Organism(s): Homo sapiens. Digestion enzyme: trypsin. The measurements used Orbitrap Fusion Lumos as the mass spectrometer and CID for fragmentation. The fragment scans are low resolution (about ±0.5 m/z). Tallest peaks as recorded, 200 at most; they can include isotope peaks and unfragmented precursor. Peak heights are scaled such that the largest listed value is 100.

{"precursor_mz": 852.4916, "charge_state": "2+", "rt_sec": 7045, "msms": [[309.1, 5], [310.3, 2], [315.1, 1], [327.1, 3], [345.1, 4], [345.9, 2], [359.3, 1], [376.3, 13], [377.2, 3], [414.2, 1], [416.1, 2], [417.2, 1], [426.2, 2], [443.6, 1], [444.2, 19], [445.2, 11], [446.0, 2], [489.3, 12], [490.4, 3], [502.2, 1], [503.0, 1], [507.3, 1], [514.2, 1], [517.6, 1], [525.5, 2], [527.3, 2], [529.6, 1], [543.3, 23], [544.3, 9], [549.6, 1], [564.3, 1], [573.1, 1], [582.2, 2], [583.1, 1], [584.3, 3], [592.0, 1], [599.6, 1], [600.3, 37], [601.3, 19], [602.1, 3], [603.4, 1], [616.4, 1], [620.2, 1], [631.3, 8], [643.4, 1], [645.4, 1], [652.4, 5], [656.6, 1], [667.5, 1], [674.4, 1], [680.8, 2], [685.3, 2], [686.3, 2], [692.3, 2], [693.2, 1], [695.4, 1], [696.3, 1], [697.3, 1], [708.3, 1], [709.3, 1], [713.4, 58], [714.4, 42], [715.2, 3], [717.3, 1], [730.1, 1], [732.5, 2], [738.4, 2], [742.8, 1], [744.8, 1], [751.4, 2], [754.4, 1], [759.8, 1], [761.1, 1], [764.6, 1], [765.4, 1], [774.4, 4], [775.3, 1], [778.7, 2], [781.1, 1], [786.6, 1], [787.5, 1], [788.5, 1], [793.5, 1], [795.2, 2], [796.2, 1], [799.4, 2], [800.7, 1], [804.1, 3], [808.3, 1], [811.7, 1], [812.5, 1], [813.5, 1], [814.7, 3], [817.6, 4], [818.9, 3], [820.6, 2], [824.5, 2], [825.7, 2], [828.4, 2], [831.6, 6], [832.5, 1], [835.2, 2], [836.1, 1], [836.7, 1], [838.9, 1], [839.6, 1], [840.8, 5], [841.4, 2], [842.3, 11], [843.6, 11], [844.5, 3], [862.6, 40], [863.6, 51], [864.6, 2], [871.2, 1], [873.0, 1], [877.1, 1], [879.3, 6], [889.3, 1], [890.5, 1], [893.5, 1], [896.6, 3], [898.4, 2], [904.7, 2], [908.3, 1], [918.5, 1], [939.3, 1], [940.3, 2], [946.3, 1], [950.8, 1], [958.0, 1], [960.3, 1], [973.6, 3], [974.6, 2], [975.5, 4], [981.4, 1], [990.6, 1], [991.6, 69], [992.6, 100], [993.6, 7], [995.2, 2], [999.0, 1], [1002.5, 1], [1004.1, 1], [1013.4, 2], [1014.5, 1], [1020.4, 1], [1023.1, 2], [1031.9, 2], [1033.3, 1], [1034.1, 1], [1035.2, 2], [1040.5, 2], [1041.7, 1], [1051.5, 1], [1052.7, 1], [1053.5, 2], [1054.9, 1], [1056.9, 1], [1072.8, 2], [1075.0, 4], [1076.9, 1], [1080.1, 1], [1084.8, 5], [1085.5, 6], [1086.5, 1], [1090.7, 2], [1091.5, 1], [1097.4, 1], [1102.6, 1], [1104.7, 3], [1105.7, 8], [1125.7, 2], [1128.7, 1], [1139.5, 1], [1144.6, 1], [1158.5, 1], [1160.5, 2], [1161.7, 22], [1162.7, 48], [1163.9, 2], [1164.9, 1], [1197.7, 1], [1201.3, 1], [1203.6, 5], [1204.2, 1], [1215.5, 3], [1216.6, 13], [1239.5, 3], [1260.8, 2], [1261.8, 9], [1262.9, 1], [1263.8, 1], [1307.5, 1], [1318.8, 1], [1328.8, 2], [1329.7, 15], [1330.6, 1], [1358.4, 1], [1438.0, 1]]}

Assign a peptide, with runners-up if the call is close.
[Acetyl]-SSQVVGIEPLYIK[TMT6plex] - almost certain, 99%

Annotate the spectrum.
991.6 is y6 | 713.4 is b7 | 862.6 is y5 | 600.3 is b6 | 543.3 is b5 | 1161.7 is y8 | 601.3 is b6 iso1 | 444.2 is b4 | 376.3 is y1 | 489.3 is y2 | 842.3 is b8 | 544.3 is b5 iso1 | 652.4 is y3 | 345.1 is b3 | 327.1 is b3-H2O | 490.4 is y2 iso1 | 1104.7 is y7 | 973.6 is y6-H2O | 377.2 is y1 iso1 | 685.3 is a7 | 1260.8 is y9 | 824.5 is b8-H2O | 416.1 is a4 | 974.6 is y6-H2O iso1

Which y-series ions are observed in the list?
y1, y2, y3, y5, y6, y7, y8 and y9.

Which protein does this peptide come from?
Steroid hormone receptor ERR1 (ESRRA, P11474), residues 2 to 14.

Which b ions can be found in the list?
b3, b4, b5, b6, b7 and b8.

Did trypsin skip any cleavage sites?
There are none.